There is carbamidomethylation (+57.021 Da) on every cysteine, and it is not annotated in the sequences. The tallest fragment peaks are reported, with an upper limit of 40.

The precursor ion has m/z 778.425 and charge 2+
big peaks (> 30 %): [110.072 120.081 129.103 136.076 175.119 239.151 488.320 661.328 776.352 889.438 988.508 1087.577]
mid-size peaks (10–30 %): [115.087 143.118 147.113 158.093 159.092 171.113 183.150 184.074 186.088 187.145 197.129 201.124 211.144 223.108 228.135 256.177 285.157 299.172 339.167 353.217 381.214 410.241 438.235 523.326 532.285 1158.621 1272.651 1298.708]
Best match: GLLNAVVIDESAAAGR [99%]
PTMs: none
Monoisotopic mass: 1554.8366 Da
Backbone bonds with an ion: 10 of 15
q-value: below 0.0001
Order not fixed by the main ion series: G1-L2, S11-G15
Explained peaks:
m/z 143.118: a2
m/z 158.093: y1-NH3
m/z 171.113: b2
m/z 175.119: y1
m/z 186.088: internal NA
m/z 228.135: internal LN
m/z 285.157: internal NAV
m/z 299.172: internal LNA
m/z 381.214: b4-NH3
m/z 532.285: y6
m/z 661.328: y7
m/z 776.352: y8
m/z 889.438: y9
m/z 988.508: y10
m/z 1087.577: y11
m/z 1158.621: y12
m/z 1272.651: y13

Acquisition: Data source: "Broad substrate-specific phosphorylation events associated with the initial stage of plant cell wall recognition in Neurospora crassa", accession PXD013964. The sample derives from Neurospora crassa. Enzyme: trypsin. Recorded on Q Exactive.